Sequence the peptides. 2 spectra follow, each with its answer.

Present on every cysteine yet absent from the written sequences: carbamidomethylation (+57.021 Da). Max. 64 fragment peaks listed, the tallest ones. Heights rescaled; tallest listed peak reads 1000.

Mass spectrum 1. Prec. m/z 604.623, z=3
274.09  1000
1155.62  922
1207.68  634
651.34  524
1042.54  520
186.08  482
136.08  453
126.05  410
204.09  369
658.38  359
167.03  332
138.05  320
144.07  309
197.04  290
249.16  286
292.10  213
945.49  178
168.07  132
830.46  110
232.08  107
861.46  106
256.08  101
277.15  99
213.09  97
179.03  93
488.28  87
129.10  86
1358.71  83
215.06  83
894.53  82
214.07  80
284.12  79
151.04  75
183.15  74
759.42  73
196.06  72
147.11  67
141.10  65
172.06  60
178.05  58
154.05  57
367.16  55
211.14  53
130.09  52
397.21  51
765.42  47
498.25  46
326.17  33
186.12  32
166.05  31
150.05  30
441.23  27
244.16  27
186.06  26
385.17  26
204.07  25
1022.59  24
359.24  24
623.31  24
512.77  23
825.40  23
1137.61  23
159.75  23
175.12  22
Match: LPDATPTELAK and O-linked sugar of composition HexNAc1Hex1NeuAc1 (+656.228 Da), position not fixed by the fragments
Reliability: high
Assignments:
ion	m/z
y1	147.11
y6	658.38
y7	759.42
y8	830.46
y9	945.49
y10	1042.54
b2	211.14
b3	326.17
b4	397.21
b5	498.25
b8	825.40
y1-H2O	129.10
y1-NH3	130.09
y10-H2O++	512.77
a2	183.15
HexNAc fragment	138.05
HexNAc fragment	144.07
HexNAc-2H2O	168.07
HexNAc-H2O	186.08
HexNAc	204.09
NeuAc-H2O	274.09
NeuAc	292.10
Y0	1155.62
Y1	1358.71
int(PD)	213.09
int(PDA)	284.12
int(PDAT)	385.17
int(PTEL)	441.23

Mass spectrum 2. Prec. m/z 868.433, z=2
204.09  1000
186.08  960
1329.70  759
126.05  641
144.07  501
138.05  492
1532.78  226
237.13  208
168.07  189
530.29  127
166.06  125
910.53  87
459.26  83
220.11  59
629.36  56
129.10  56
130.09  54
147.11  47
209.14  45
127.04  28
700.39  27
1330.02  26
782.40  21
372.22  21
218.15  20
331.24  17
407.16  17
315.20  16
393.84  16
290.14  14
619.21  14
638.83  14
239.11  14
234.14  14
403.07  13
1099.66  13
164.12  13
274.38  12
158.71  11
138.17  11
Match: GTSSSPLAVASGPAK with O-linked sugar of composition HexNAc2 (+406.159 Da); the site is not settled
Reliability: high
Assignments:
ion	m/z
y1	147.11
y2	218.15
y3	315.20
y4	372.22
y5	459.26
y6	530.29
y7	629.36
y8	700.39
y10	910.53
y1-H2O	129.10
y1-NH3	130.09
b9-H2O	782.40
HexNAc fragment	138.05
HexNAc fragment	144.07
HexNAc-2H2O	168.07
HexNAc-H2O	186.08
HexNAc	204.09
Y0	1329.70
Y1	1532.78

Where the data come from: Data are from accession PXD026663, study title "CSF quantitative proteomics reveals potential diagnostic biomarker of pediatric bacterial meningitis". Source organism: Homo sapiens. enzyme=trypsin. The mass spectrometer was Q Exactive. Note that fragments of known charge are reported as if singly charged.